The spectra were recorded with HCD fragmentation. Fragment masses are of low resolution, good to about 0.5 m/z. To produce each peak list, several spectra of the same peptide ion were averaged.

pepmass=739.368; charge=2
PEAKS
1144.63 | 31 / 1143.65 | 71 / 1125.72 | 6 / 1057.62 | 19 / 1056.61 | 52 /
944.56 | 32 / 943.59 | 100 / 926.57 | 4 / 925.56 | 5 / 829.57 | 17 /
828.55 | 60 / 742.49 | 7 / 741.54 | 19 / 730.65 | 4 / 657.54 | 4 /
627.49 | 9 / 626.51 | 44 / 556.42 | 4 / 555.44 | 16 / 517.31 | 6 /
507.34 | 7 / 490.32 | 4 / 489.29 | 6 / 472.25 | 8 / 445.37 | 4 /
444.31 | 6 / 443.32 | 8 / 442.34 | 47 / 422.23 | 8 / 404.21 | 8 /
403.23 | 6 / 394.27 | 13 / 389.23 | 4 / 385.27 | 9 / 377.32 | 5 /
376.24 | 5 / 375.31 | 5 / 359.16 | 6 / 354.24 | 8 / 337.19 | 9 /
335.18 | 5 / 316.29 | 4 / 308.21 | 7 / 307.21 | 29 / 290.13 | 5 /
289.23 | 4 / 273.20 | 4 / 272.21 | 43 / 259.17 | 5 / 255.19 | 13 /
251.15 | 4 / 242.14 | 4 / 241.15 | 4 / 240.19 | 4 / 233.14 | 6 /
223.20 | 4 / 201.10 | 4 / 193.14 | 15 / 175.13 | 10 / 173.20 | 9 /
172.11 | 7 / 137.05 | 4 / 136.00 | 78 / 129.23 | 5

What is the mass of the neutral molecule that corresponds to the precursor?
Computed: 1476.721 Da. Method: (m/z − 1.00728) × 2.

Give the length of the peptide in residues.
Its length is 15 residues.

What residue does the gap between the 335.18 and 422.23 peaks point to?
Subtraction gives 87.05, which matches the residue mass of serine (S) (87.03).

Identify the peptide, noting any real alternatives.
GGGYSLDSDAIGLPR
Estimated confidence: 0.99

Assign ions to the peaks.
[(136.00, "imm Y"), (172.11, "b3"), (175.13, "y1"), (255.19, "y2-NH3"), (272.21, "y2"), (307.21, "a4"), (335.18, "b4"), (385.27, "y3"), (394.27, "a5"), (404.21, "b5-H2O"), (422.23, "b5"), (442.34, "y4"), (443.32, "y4+i"), (507.34, "a6"), (517.31, "b6-H2O"), (555.44, "y5"), (556.42, "y5+i"), (626.51, "y6"), (627.49, "y6+i"), (741.54, "y7"), (742.49, "y7+i"), (828.55, "y8"), (829.57, "y8+i"), (925.56, "y9-H2O"), (943.59, "y9"), (944.56, "y9+i"), (1056.61, "y10"), (1057.62, "y10+i"), (1125.72, "y11-H2O"), (1143.65, "y11"), (1144.63, "y11+i")]

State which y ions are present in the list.
y1, y2, y3, y4, y5, y6, y7, y8, y9, y10 and y11.

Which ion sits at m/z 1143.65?
m/z 1143.65 is y11: the last 11 residues (SLDSDAIGLPR), charge 1+.

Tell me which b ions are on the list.
b3, b4 and b5.